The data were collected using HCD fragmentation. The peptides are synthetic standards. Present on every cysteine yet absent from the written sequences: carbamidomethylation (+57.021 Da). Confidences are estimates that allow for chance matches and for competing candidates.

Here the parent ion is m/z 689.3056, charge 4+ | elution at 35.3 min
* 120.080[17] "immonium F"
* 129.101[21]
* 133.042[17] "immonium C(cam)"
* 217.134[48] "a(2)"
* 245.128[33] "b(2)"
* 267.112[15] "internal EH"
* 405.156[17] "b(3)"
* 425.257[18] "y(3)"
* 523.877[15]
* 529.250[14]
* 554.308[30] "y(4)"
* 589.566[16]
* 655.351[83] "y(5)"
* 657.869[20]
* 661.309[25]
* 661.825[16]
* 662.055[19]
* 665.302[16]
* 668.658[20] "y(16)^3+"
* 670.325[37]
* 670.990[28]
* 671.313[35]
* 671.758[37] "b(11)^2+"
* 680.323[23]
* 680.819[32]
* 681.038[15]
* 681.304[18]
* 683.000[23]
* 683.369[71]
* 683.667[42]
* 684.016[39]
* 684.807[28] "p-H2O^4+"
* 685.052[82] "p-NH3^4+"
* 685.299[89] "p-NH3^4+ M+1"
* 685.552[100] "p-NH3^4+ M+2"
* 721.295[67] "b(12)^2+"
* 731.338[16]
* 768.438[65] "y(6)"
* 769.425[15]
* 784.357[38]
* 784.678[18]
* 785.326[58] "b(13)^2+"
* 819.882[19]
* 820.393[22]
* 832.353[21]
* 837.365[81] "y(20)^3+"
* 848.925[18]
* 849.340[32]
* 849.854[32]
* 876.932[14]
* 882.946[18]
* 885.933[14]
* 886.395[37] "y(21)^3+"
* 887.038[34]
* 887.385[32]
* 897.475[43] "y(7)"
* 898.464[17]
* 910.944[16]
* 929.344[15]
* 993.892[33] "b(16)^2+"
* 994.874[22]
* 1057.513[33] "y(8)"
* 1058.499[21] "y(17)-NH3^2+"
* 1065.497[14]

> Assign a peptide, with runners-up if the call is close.
PFCCGECGRAFVQQCELTEHLR
Posterior probability: 99%

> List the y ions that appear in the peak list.
y3, y4, y5, y6, y7, y8, y16, y20 and y21.